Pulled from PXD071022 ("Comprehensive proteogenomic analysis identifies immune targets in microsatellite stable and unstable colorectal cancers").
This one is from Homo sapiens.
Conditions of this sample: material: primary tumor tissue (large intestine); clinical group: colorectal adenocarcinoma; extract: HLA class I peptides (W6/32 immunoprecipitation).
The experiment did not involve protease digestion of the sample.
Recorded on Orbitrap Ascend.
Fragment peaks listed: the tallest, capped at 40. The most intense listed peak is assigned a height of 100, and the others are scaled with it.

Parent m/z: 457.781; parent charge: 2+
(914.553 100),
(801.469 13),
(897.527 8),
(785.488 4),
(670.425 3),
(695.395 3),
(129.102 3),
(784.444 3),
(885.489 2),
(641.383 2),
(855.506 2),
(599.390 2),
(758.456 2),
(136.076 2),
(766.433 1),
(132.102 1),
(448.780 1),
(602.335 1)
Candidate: RRNLTAAL
Est. probability: 50%
Could also be: RGSLARAAL [35%]
Peak identities, taking the likeliest candidate:
- 132.102: y1
- 758.456: y7
- 641.383: b5
- 695.395: b6-NH3
- 766.433: b7-NH3
- 448.780: precursor-H2O^2
- 914.553: precursor